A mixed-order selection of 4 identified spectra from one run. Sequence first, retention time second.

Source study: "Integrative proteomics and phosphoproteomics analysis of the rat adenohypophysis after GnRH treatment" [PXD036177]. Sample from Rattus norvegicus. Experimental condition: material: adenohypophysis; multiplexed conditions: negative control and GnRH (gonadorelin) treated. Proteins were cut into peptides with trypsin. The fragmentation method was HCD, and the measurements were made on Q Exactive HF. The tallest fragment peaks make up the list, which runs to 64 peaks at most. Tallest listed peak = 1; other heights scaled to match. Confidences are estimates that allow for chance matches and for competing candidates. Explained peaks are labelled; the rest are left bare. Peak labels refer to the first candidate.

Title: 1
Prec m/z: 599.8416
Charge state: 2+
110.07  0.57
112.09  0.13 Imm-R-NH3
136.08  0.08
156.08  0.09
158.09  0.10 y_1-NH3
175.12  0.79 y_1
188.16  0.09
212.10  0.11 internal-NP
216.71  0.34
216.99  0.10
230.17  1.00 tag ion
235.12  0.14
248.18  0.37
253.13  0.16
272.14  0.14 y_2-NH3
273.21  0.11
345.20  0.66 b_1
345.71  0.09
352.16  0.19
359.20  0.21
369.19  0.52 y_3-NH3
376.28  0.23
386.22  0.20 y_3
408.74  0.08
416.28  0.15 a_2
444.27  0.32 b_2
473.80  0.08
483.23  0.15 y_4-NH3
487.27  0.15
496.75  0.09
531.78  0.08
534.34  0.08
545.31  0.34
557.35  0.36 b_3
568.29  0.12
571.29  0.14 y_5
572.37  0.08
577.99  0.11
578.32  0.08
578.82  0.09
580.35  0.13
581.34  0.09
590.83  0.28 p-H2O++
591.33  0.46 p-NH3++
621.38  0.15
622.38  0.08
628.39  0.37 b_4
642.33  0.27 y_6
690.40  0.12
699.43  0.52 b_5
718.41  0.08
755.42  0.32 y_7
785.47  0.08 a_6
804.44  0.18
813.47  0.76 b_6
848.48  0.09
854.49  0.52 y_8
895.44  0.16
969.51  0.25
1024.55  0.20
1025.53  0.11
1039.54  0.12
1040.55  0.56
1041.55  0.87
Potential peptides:
* [TMT6plex]-DVLAANPNR 99%
tR = 21.7 min

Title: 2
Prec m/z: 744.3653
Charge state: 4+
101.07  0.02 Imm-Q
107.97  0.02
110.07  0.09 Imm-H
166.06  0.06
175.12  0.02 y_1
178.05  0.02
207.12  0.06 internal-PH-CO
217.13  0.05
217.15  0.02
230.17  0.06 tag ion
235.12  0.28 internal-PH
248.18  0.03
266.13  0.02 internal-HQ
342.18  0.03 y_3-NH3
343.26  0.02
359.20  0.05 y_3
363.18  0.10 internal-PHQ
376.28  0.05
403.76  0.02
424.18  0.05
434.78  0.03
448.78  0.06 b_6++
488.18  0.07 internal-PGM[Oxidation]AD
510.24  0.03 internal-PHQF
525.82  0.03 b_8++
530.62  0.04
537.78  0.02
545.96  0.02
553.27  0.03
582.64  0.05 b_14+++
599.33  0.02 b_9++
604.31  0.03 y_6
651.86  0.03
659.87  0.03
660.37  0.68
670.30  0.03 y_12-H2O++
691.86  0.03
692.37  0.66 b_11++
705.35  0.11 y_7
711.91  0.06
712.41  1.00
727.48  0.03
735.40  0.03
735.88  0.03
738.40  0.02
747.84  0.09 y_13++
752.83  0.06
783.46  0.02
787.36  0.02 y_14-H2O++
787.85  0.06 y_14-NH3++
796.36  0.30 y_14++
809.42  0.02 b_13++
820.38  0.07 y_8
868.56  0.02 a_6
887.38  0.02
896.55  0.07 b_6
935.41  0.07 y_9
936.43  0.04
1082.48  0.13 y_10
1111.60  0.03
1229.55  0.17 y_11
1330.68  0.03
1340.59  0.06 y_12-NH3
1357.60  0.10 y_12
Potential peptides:
* [TMT6plex]-RVPVSQPGM[Oxidation]ADPHQFFDDTSSAPSR 99%
tR = 32.3 min

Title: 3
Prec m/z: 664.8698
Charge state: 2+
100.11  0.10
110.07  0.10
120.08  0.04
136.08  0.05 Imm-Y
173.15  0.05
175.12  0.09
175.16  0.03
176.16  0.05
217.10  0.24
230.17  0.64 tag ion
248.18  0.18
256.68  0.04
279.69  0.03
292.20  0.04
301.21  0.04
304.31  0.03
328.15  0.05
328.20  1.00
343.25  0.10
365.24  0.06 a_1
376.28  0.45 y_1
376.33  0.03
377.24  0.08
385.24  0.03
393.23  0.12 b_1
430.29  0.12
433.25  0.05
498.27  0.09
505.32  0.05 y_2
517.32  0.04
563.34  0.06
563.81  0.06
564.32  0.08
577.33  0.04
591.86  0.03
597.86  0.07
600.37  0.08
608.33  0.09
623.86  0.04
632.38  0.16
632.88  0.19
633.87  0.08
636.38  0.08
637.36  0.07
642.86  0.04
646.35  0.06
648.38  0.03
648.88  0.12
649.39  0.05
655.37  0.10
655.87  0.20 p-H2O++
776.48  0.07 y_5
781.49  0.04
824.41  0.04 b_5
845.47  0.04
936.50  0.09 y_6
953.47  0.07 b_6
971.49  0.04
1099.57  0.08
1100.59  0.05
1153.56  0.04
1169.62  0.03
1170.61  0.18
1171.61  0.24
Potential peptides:
* [TMT6plex]-YC[Carbamidomethyl]GTLEK[TMT6plex] 90%
tR = 27.0 min

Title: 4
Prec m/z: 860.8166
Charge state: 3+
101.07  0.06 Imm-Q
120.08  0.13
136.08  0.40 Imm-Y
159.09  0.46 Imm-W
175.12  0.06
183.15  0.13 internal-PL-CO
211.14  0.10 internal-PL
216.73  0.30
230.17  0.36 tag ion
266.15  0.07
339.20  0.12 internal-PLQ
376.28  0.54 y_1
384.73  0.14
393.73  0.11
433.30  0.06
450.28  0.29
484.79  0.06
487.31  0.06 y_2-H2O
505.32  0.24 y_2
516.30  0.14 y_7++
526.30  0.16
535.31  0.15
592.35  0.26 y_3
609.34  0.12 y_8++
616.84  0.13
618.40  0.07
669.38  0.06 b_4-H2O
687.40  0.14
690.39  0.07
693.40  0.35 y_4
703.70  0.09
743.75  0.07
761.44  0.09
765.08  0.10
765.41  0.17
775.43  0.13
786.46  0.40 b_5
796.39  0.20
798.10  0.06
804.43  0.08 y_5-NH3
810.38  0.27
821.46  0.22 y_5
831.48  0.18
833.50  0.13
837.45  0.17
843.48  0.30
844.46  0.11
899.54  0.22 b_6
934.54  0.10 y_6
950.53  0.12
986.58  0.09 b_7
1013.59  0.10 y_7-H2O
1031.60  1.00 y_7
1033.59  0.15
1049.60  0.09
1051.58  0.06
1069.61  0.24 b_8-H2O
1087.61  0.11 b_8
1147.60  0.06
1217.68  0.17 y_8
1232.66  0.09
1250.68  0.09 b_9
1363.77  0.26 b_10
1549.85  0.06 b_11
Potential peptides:
* [TMT6plex]-ELQSVLSTYLWPLQTSEK[TMT6plex] 99%
tR = 56.5 min